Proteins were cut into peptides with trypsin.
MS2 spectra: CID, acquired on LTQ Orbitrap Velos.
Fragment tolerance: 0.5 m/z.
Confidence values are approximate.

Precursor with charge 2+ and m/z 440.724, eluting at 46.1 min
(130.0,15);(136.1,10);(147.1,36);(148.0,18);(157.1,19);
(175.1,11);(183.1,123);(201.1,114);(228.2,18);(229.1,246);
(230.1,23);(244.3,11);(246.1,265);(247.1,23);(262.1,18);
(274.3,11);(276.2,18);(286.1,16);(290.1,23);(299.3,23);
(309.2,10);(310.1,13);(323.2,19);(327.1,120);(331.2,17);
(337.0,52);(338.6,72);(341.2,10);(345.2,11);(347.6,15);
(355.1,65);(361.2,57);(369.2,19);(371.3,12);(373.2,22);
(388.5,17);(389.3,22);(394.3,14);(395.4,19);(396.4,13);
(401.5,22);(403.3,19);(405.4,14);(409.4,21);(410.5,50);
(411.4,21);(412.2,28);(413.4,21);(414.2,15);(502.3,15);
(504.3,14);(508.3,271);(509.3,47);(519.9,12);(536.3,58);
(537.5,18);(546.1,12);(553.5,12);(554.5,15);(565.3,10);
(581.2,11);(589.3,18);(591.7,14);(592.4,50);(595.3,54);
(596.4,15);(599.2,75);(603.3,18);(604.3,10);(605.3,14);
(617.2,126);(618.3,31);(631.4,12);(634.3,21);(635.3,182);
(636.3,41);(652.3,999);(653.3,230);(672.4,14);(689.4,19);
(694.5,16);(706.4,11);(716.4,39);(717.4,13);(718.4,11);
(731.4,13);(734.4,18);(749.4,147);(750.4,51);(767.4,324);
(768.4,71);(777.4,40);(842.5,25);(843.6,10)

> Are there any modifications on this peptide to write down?
No reportable modification.

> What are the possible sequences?
LDGSFDVK
Reliability: 0.99

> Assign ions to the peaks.
147.1 y1, 246.1 y2, 361.2 y3, 508.3 y4, 595.3 y5, 652.3 y6, 327.1 y6 2+, 767.4 y7, 229.1 b2, 373.2 b4, 635.3 b6, 634.3 y6-H2O, 749.4 y7-H2O, 355.1 b4-H2O, 617.2 b6-H2O, 716.4 b7-H2O, 201.1 a2, 509.3 y4 iso1, 596.4 y5 iso1, 618.3 b6-H2O iso1, 636.3 b6 iso1, 653.3 y6 iso1, 717.4 b7-H2O iso1, 768.4 y7 iso1

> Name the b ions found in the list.
b2, b4 and b6.

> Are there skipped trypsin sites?
Zero.

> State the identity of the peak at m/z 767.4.
The signal at m/z 767.4 corresponds to y7, namely the last 7 residues (DGSFDVK), charge 1+.

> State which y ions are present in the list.
y1, y2, y3, y4, y5, y6 and y7.